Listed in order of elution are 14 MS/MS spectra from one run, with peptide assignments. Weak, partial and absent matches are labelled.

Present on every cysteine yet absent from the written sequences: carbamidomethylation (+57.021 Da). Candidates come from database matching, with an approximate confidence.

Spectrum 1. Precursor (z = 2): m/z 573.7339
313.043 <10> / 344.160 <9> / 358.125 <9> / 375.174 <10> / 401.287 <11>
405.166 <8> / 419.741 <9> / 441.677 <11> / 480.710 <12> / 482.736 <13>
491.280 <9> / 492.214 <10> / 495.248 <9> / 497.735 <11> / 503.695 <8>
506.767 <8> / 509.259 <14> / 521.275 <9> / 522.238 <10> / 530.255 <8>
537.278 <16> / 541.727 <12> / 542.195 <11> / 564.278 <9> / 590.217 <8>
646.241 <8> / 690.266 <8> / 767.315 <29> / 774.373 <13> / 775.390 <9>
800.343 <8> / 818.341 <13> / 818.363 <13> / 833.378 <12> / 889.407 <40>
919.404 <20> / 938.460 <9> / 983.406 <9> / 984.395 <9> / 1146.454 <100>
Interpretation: YTDDDKDM(ox)K 90%
Precursor error: -1.2 ppm
Source protein: TonB-dependent receptor (CCNA_02048, A0A0H3C9P0)
Taxon: Caulobacter vibrioides
Explained peaks: 537.278 (y4) | 767.315 (y6) | 441.677 (y7(2+)) | 983.406 (y8) | 919.404 (y8-CH4SO) | 1146.454 (precursor)

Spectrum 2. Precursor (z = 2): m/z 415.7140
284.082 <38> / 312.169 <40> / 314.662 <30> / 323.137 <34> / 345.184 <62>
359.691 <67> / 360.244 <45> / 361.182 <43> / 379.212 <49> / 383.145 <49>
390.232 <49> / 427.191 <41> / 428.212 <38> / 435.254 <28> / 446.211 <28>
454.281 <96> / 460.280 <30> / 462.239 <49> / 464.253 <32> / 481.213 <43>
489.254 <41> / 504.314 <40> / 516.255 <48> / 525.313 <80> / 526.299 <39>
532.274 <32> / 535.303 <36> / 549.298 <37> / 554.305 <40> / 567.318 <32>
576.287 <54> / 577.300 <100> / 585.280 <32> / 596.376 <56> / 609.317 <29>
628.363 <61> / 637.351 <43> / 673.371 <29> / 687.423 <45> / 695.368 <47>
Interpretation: ASM(ox)AAHVK 90%
Precursor error: +2.2 ppm
Source protein: Urocanate hydratase (hutU, B8H2R9)
Taxon: Caulobacter vibrioides
Explained peaks: 454.281 (y4) | 525.313 (y5)

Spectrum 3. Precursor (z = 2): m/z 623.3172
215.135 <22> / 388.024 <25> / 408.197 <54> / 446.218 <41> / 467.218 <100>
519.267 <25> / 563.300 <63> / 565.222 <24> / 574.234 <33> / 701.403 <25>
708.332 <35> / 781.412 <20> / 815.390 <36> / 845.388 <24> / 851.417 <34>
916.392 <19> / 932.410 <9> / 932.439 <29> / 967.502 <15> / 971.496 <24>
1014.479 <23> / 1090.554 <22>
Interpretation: TLVSHGVM(ox)ETR 90%
Precursor error: +1.2 ppm
Source protein: MarR-family transcriptional regulator (CCNA_00939, A0A0H3C601)
Taxon: Caulobacter vibrioides
Explained peaks: 708.332 (y6) | 845.388 (y7) | 932.439 (y8) | 215.135 (b2) | 967.502 (y9-CH4SO) | 1014.479 (y9-NH3)

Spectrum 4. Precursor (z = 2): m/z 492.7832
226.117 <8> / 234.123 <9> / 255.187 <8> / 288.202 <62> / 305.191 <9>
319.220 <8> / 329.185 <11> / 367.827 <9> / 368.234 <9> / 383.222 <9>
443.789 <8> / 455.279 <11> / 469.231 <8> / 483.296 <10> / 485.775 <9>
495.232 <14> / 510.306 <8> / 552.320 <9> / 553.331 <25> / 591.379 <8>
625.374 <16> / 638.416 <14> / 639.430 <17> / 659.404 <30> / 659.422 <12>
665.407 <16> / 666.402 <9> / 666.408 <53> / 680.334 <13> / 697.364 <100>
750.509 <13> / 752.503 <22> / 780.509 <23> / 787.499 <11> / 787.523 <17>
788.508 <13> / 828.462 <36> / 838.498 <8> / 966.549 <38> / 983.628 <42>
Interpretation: RPQLSDLR 80%
Explained peaks: 288.202 (y2) | 828.462 (y7) | 697.364 (b6) | 680.334 (b6-NH3)

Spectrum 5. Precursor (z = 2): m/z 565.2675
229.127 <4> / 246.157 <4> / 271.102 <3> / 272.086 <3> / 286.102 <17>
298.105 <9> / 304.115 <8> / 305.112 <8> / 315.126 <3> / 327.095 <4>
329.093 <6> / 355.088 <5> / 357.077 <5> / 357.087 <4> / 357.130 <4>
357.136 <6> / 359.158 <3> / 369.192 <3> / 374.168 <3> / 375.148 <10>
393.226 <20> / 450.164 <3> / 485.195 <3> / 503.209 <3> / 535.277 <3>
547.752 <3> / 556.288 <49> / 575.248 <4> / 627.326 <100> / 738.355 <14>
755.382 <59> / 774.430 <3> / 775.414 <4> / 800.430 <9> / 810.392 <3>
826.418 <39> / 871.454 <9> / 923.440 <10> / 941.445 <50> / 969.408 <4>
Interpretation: STDAQAYFAR 99%
Precursor error: +0.4 ppm
Source protein: ArsR family/SAM-dependent transcriptional regulator (CCNA_02225, A0A0H3C9V6)
Taxon: Caulobacter vibrioides
Explained peaks: 246.157 (y2) | 393.226 (y3) | 556.288 (y4) | 627.326 (y5) | 755.382 (y6) | 826.418 (y7) | 941.445 (y8) | 304.115 (b3) | 375.148 (b4) | 503.209 (b5) | 229.127 (y2-NH3) | 738.355 (y6-NH3) | 923.440 (y8-H2O) | 286.102 (b3-H2O) | 357.136 (b4-H2O) | 485.195 (b5-H2O)

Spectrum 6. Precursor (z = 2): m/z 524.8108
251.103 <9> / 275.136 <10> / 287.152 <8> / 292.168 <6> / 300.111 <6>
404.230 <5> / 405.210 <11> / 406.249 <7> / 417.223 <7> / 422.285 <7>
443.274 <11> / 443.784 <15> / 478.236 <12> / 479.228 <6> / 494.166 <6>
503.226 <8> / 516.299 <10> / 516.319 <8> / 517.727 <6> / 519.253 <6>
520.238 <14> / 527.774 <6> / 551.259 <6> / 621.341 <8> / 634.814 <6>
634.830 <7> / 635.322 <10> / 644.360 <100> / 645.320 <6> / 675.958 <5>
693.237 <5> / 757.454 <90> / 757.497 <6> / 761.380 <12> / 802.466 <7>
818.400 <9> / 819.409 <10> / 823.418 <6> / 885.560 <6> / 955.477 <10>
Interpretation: YKIQEVIR 98%
Precursor error: -0.6 ppm
Source protein: Ribonuclease E (rne, A0A0H3CAR6)
Taxon: Caulobacter vibrioides
Explained peaks: 516.319 (y4) | 644.360 (y5) | 757.454 (y6) | 885.560 (y7) | 443.274 (y7(2+)) | 292.168 (b2) | 275.136 (b2-NH3) | 645.320 (b5-NH3) | 516.299 (precursor-NH3(2+))

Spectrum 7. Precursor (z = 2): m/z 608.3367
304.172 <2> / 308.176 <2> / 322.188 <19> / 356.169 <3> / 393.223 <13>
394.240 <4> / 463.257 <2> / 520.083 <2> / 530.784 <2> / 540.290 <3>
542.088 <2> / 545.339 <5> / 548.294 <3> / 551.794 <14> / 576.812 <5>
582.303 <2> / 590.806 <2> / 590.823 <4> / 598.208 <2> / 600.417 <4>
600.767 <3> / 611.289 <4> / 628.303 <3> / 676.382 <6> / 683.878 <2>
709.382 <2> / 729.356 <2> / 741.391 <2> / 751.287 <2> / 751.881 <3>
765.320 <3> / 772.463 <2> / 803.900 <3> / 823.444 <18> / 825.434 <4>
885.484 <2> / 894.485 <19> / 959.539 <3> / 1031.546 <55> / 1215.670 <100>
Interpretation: IAHAFMLTGVR 99%
Precursor error: -0.5 ppm
Source protein: DNA polymerase III subunit gamma/tau (dnaX, A0A0H3C6E2)
Taxon: Caulobacter vibrioides
Explained peaks: 545.339 (y5) | 676.382 (y6) | 823.444 (y7) | 894.485 (y8) | 1031.546 (y9) | 551.794 (y10(2+)) | 322.188 (b3) | 393.223 (b4) | 540.290 (b5) | 304.172 (b3-H2O) | 1215.670 (precursor) | 356.169 (int. HAF)

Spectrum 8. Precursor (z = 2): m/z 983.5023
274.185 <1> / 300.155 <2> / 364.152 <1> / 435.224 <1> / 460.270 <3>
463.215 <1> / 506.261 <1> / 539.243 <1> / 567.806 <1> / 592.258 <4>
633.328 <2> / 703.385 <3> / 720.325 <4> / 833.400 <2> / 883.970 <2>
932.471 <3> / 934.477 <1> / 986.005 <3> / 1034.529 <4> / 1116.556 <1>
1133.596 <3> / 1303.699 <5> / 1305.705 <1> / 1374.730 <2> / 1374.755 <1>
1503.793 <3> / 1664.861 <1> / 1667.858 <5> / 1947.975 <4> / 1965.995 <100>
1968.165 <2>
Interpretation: AEVYEAGLVTTEKDWVR 99%
Precursor error: +2.9 ppm
Source protein: Tetraacyldisaccharide 4'-kinase (lpxK, B8GYH3)
Taxon: Caulobacter vibrioides
Explained peaks: 274.185 (y2) | 460.270 (y3) | 703.385 (y5) | 1034.529 (y8) | 1133.596 (y9) | 1303.699 (y11) | 1374.730 (y12) | 1503.793 (y13) | 300.155 (b3) | 463.215 (b4) | 592.258 (b5) | 720.325 (b7) | 833.400 (b8) | 932.471 (b9) | 1116.556 (b11-H2O) | 435.224 (a4) | 1965.995 (precursor) | 364.152 (int. YEA)

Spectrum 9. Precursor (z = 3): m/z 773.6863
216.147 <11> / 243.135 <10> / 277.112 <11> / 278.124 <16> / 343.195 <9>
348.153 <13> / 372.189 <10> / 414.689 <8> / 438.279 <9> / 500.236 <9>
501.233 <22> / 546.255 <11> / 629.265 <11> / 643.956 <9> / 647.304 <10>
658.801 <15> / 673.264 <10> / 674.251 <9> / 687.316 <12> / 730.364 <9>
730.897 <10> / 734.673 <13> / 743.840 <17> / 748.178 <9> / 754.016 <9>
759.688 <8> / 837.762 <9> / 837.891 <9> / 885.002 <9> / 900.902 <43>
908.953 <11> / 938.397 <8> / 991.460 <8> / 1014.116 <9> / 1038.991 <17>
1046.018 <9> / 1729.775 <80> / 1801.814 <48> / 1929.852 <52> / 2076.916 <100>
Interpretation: ELFEAGADCLTLGNHSWDQR 90%
Precursor error: -0.7 ppm
Source protein: Metallophosphatase domain protein (CCNA_03353, A0A0H3CEN8)
Taxon: Caulobacter vibrioides
Explained peaks: 414.689 (y6(2+)) | 743.840 (y12(2+)) | 1729.775 (y15) | 900.902 (y16(2+)) | 1929.852 (y17) | 643.956 (y17(3+)) | 2076.916 (y18) | 243.135 (b2) | 647.304 (b6) | 372.189 (b3-H2O) | 501.233 (b4-H2O) | 348.153 (int. FEA)

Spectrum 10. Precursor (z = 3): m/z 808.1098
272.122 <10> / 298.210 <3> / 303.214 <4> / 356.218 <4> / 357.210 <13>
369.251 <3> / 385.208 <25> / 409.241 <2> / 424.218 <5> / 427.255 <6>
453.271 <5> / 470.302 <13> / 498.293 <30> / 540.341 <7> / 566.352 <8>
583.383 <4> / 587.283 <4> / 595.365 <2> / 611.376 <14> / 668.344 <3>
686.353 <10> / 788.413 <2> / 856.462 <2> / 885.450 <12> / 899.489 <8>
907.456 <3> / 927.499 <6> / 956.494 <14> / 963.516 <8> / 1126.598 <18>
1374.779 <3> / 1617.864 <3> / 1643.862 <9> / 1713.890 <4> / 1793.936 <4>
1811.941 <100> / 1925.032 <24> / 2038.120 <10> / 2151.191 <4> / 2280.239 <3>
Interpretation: AAELLLPAGPTYVGLAPGAGGQDKR 90%
Precursor error: +2.5 ppm
Source protein: ADP-heptose LPS heptosyltransferase (CCNA_01930, A0A0H3C9G5)
Taxon: Caulobacter vibrioides
Explained peaks: 303.214 (y2) | 885.450 (y9) | 956.494 (y10) | 1126.598 (y12) | 1643.862 (y17) | 1811.941 (y19) | 1925.032 (y20) | 2038.120 (y21) | 2151.191 (y22) | 2280.239 (y23) | 272.122 (b3) | 385.208 (b4) | 498.293 (b5) | 611.376 (b6) | 686.353 (y14-NH3(2+)) | 1793.936 (y19-H2O) | 583.383 (a6) | 356.218 (int. ELL) | 424.218 (int. PAGPT) | 427.255 (int. AELL) | 587.283 (int. PAGPTY)

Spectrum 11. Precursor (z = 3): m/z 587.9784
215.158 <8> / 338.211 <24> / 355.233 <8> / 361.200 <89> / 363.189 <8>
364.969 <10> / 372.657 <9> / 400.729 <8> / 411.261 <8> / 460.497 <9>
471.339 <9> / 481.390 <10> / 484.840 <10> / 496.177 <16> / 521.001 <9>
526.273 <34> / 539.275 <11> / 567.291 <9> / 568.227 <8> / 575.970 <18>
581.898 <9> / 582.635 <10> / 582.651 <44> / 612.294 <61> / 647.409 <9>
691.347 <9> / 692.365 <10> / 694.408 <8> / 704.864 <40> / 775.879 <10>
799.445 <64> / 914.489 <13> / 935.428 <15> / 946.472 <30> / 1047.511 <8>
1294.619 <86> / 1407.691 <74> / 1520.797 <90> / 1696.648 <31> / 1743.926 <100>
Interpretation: QLILAGDHDPLIDWR 99%
Precursor error: -4.3 ppm
Source protein: Dioxygenase (CCNA_03053, A0A0H3CAM4)
Taxon: Caulobacter vibrioides
Explained peaks: 361.200 (y2) | 799.445 (y6) | 914.489 (y7) | 526.273 (y8(2+)) | 612.294 (y10(2+)) | 1294.619 (y11) | 1407.691 (y12) | 1520.797 (y13) | 355.233 (b3) | 338.211 (b3-NH3) | 946.472 (b9-NH3) | 692.365 (b13-H2O(2+))

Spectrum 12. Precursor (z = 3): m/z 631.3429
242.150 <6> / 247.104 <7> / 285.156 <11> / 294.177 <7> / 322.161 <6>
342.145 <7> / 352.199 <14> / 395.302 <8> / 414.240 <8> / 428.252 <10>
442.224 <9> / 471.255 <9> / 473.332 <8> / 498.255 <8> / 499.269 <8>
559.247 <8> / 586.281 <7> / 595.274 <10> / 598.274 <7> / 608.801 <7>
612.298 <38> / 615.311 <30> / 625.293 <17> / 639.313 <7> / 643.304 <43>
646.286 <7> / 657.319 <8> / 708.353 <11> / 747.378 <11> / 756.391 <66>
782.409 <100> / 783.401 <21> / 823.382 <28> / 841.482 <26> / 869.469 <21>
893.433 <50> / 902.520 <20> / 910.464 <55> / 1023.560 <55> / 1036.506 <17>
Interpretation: IGGDVSGGLLLQGLNYSTK 95%
Precursor error: +0.9 ppm
Source protein: Autotransporter protein (CCNA_00290, A0A0H3C5K7)
Taxon: Caulobacter vibrioides
Explained peaks: 498.255 (y4) | 612.298 (y5) | 782.409 (y7) | 910.464 (y8) | 1023.560 (y9) | 442.224 (b5) | 586.281 (b7) | 643.304 (b8) | 756.391 (b9) | 869.469 (b10) | 595.274 (y5-NH3) | 708.353 (y6-NH3) | 893.433 (y8-NH3) | 625.293 (b8-H2O) | 615.311 (a8) | 841.482 (a10) | 242.150 (int. LQ) | 285.156 (int. GLN)

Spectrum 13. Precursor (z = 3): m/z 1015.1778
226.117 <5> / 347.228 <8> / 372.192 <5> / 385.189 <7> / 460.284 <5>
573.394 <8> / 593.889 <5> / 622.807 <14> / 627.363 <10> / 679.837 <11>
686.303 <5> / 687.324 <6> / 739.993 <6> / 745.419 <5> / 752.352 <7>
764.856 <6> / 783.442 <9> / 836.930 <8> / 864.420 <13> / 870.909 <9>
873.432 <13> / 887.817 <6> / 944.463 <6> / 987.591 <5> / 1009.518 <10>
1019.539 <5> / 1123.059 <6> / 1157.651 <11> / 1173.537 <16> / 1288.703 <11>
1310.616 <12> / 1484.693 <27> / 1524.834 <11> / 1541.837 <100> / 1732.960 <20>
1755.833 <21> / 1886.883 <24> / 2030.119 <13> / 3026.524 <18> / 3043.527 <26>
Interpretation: KGCDWIIANDVTEPGVMGGGENAVLLVTK 90%
Precursor error: -1.3 ppm
Source protein: Coenzyme A biosynthesis bifunctional protein CoaBC (coaBC, A0A0H3CEG5)
Taxon: Caulobacter vibrioides
Explained peaks: 347.228 (y3) | 573.394 (y5) | 1157.651 (y12) | 1288.703 (y13) | 1541.837 (y16) | 873.432 (b7) | 944.463 (b8) | 1173.537 (b10) | 687.324 (b12(2+)) | 1755.833 (b16) | 1886.883 (b17) | 1484.693 (b13-H2O) | 1009.518 (precursor-NH3(3+)) | 3043.527 (precursor) | 385.189 (int. PGVM)

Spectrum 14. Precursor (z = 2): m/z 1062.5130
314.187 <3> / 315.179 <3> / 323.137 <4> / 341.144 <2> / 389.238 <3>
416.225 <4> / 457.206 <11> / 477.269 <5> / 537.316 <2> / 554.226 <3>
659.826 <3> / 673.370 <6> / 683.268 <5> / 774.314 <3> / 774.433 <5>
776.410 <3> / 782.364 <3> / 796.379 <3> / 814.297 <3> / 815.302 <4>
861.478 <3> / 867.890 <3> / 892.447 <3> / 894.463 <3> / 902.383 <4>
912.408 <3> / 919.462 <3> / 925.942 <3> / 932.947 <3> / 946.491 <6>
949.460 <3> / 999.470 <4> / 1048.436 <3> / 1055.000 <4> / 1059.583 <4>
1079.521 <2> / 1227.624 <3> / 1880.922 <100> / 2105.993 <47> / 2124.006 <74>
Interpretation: QDPPFDMAYITATHFLEK 90%
Precursor error: +3.8 ppm
Source protein: Glutathione synthetase (gshB, Q9ABS9)
Taxon: Caulobacter vibrioides
Explained peaks: 389.238 (y3) | 673.370 (y5) | 946.491 (y8) | 1059.583 (y9) | 892.447 (y15(2+)) | 1880.922 (y16) | 341.144 (b3) | 902.383 (b8) | 323.137 (b3-H2O) | 683.268 (b6-NH3) | 814.297 (b7-NH3) | 2124.006 (precursor) | 457.206 (int. DPPF)

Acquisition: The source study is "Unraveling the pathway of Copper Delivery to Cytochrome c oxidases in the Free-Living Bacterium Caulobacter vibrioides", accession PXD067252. Sample: Caulobacter vibrioides NA1000. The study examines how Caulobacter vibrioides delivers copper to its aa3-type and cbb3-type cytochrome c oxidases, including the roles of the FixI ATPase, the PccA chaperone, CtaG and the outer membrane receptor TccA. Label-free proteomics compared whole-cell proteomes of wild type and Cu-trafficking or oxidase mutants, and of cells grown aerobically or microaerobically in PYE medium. Cleavage enzyme: trypsin. Run on timsTOF Pro.